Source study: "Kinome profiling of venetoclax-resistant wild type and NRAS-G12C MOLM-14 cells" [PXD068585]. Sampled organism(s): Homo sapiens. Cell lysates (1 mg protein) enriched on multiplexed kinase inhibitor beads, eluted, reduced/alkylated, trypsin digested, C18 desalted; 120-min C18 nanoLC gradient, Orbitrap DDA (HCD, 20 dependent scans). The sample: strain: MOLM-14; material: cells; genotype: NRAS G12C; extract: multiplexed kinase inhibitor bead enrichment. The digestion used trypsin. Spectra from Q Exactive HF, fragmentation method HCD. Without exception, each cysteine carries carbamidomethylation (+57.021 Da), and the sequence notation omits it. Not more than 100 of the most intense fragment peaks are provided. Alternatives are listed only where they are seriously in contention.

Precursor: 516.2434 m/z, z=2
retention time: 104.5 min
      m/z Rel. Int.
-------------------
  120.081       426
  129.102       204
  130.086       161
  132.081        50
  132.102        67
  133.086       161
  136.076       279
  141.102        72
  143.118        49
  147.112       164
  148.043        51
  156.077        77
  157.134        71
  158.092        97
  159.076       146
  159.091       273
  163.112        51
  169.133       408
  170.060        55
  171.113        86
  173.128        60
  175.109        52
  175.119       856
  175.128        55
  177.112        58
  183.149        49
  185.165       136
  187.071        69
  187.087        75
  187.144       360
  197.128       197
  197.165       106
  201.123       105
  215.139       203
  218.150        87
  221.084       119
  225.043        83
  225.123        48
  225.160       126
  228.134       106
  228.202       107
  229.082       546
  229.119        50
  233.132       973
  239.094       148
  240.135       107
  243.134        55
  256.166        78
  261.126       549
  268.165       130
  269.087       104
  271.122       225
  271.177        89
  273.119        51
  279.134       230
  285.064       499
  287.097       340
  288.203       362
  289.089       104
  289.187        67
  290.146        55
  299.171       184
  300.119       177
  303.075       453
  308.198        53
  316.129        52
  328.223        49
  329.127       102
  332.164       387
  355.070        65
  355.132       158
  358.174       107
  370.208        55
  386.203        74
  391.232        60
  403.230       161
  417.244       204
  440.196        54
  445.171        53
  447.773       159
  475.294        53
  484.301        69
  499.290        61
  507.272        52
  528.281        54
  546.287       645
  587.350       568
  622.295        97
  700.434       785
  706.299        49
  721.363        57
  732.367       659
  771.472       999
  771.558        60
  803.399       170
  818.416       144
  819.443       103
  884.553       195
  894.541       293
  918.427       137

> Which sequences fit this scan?
1. [+42.0106]-ADAWEEIR (confidence 0.99)

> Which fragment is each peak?
175.119 y1, 288.203 y2, 417.244 y3, 546.287 y4, 732.367 y5, 803.399 y6, 918.427 y7, 229.082 b2, 300.119 b3, 158.092 y1-NH3, 271.177 y2-NH3, 528.281 y4-H2O, 358.174 y5-NH3++, 445.171 internal WEE, 159.091 immonium W
Likely co-fragmented peptide: M[+15.9949]LALALLDR, charge 2, m/z 516.30; its peaks: 261.126 b2, 290.146 y2, 332.164 b3, 403.230 y3, 587.350 y5, 700.434 y6, 771.472 y7, 884.553 y8